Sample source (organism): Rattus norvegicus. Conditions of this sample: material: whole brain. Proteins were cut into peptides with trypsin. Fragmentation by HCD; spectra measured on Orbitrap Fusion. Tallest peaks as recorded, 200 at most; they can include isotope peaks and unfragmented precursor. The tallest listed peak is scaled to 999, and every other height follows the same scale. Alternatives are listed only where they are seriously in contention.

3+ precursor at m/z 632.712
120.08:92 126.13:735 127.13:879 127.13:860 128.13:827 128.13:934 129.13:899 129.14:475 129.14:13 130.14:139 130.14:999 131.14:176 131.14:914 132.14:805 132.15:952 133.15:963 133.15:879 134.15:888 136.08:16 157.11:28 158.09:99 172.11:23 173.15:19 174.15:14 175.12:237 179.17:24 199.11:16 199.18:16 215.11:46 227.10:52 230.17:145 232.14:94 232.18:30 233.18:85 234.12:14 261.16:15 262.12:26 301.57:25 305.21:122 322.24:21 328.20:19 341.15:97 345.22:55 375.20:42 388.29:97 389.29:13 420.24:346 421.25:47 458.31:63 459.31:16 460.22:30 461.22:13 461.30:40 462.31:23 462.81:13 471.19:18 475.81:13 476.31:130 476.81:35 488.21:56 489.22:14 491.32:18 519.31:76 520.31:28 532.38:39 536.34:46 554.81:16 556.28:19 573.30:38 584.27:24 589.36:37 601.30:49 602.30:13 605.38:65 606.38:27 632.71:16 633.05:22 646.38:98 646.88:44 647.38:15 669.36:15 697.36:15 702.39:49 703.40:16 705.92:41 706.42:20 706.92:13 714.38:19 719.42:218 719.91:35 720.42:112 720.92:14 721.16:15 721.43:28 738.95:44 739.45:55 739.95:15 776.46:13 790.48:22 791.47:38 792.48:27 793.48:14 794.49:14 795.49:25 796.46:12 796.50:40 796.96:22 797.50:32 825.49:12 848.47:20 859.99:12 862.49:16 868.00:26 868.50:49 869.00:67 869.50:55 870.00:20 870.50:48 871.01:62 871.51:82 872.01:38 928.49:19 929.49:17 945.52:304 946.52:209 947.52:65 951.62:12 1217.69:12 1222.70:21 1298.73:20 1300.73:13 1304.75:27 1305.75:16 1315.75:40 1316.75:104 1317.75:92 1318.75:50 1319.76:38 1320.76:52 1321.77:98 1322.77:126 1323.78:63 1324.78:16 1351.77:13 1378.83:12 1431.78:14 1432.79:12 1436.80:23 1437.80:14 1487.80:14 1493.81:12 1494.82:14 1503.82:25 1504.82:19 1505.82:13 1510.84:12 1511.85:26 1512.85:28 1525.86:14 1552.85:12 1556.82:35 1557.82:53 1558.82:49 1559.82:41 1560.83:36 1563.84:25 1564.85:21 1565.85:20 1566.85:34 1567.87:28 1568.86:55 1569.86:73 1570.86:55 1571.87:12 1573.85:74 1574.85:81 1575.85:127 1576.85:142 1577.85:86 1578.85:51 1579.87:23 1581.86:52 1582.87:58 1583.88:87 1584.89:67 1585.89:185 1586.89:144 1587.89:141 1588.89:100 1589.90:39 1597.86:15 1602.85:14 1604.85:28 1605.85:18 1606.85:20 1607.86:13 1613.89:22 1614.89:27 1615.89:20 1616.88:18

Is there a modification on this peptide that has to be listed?
Yes, namely a TMTpro tag on the N-terminus and a TMTpro tag on K3.

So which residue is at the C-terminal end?
R (arginine).

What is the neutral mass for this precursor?
It is 1895.114 Da, since (m/z − 1.00728) × 3 gives that value.

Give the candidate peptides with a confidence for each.
[TMTpro]-DVK[TMTpro]PENFLIGR (99%)

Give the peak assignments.
130.14 tag reporter, 133.15 tag reporter, 132.15 tag reporter, 128.13 tag reporter, 131.14 tag reporter, 129.13 tag reporter, 134.15 tag reporter, 127.13 tag reporter, 133.15 tag reporter, 127.13 tag reporter, 128.13 tag reporter, 132.14 tag reporter, 126.13 tag reporter, 129.14 tag reporter, 420.24 b1, 945.52 y8, 175.12 y1, 719.42 y6, 946.52 y8 13C, 131.14 tag reporter, 130.14 tag reporter, 476.31 b3 2+, 305.21 cleaved tag, 720.42 y6 13C, 158.09 y1-NH3, 646.38 b6 2+, 341.15 int PEN, 232.14 y2, 120.08 Imm-F, 519.31 b2, 947.52 y8 13C2, 605.38 y5, 458.31 y4, 488.21 int PENF, 739.45 y10 2+ 13C, 345.22 y3, 601.30 int PENFL, 702.39 y6-NH3, 421.25 b1 13C, 215.11 y2-NH3, 646.88 b6 2+ 13C, 738.95 y10 2+, 375.20 int NFL, 589.36 b5 2+, 719.91 b7 2+, 476.81 b3 2+ 13C, 520.31 b2 13C, 157.11 y1-H2O, 721.43 y6 13C2, 606.38 y5 13C, 633.05 precursor 3+ 13C, 848.47 y7, 714.38 int PENFLI, 928.49 y8-NH3, 328.20 y3-NH3, 491.32 a2, 929.49 y8-NH3 13C, 632.71 precursor 3+, 703.40 y6-NH3 13C, 459.31 y4 13C, 739.95 y10 2+ 13C2, 647.38 b6 2+ 13C2, 489.22 int PENF 13C, 776.46 b8 2+, 602.30 int PENFL 13C, 129.14 tag reporter, 951.62 b3